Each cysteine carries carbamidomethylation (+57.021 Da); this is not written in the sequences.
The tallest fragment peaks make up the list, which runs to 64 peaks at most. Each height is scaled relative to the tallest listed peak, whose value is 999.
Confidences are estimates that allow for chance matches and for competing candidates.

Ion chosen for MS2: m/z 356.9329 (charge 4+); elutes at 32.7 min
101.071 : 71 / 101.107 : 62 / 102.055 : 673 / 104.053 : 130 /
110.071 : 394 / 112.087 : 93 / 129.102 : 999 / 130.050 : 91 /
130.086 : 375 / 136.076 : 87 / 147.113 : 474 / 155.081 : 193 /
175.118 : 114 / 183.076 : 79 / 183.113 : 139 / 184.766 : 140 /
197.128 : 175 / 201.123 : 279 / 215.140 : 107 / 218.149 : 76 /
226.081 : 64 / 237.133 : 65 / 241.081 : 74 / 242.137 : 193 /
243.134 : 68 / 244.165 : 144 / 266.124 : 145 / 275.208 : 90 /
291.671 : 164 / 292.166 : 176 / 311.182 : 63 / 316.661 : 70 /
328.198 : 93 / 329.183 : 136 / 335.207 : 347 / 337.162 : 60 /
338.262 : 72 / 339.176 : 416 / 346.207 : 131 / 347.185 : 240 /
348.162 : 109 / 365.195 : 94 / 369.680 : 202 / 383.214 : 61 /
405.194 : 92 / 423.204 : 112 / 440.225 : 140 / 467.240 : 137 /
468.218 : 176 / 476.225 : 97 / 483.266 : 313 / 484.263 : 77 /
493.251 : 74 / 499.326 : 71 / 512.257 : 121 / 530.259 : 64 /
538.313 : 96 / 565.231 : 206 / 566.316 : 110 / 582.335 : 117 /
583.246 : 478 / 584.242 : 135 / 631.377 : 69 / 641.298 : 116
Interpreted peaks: y1 147.11 | y2 218.15 | y3 346.21 | y4 483.27 | y4^2+ 242.14 | y5 582.34 | y5^2+ 291.67 | y1-H2O 129.10 | y1-NH3 130.09 | y2-NH3 201.12 | y3-H2O 328.20 | y3-NH3 329.18 | y6-H2O^2+ 347.19 | b2-H2O 183.08 | b3-H2O 339.18 | b4-H2O 468.22 | b5-H2O 583.25 | a1 102.06 | internal LE-CO 215.14 | internal VH 237.13 | internal LE 243.13 | internal HQ 266.12 | internal HQA 337.16 | internal VHQ 365.20 | imm(Q) 101.07 | imm(K) 101.11 | imm(H) 110.07 | imm(R-NH3) 112.09
Sequence: EAREDLEVHQAK (highly likely, 90%)
Mods: none
Elemental formula: C59H97N19O22
Theoretical neutral mass: 1423.7056 Da
Error: -2.1 ppm
Explained intensity: 61%
Bonds covered: 5 of 11
Neutral mass: 1423.702 Da
Residues whose order the peaks leave open: E1-E7

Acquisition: This one is from Homo sapiens. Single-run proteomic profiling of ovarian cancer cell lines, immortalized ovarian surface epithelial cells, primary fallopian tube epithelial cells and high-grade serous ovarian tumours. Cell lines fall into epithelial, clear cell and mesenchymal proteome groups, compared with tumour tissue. The sample: material: high-grade serous ovarian tumour tissue; clinical group: high-grade serous ovarian cancer. For digestion, trypsin was used. Fragmentation mode: HCD.